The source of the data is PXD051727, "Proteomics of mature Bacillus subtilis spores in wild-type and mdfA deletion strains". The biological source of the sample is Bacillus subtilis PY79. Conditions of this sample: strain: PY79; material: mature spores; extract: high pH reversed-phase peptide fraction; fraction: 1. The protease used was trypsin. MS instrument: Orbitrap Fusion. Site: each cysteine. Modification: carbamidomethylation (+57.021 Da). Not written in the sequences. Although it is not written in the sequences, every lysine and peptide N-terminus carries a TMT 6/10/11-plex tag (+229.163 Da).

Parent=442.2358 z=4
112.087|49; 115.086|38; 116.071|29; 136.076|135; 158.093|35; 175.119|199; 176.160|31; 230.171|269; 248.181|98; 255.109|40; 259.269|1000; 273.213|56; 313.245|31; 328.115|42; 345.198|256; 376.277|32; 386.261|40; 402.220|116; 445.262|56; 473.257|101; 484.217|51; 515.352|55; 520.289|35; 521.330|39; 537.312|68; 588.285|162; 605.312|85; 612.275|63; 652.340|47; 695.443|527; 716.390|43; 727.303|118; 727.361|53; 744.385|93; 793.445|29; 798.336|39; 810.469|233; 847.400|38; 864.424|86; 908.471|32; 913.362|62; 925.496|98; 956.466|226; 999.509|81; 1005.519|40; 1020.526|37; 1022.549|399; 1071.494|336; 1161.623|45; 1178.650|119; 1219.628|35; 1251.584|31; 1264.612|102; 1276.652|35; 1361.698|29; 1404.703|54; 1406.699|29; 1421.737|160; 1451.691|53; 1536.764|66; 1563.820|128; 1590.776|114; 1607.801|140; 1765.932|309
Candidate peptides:
  N[+0.9840]GADRPDDYKR (0.99)
Molecular formula: C69[13C]8H122N20[15N]2O25
Calculated mass: 1764.9161 Da
Precursor error: -1.1 ppm
Bonds covered: 9 of 10
Measured neutral mass: 1764.914 Da
Residues the ladder does not order: Y9-K10
Explained peaks:
| m/z | ion |
|---|---|
| 112.087 | Imm-R-NH3 |
| 136.076 | Imm-Y |
| 158.093 | y1-NH3 |
| 175.119 | y1 |
| 230.171 | cleaved tag |
| 328.115 | int. PDD |
| 345.198 | b1 |
| 402.220 | b2 |
| 445.262 | a3 |
| 473.257 | b3 |
| 484.217 | int. DRPD |
| 515.352 | y2-NH3 |
| 521.330 | int. YK |
| 588.285 | b4 |
| 695.443 | y3 |
| 716.390 | a5 |
| 727.361 | b5-NH3 |
| 744.385 | b5 |
| 793.445 | y4-NH3 |
| 810.469 | y4 |
| 908.471 | y5-NH3 |
| 925.496 | y5 |
| 956.466 | b7 |
| 1005.519 | y6-NH3 |
| 1022.549 | y6 |
| 1071.494 | b8 |
| 1161.623 | y7-NH3 |
| 1178.650 | y7 |
| 1276.652 | y8-NH3 |
| 1404.703 | y10-NH3 |
| 1421.737 | y10 |
| 1765.932 | p |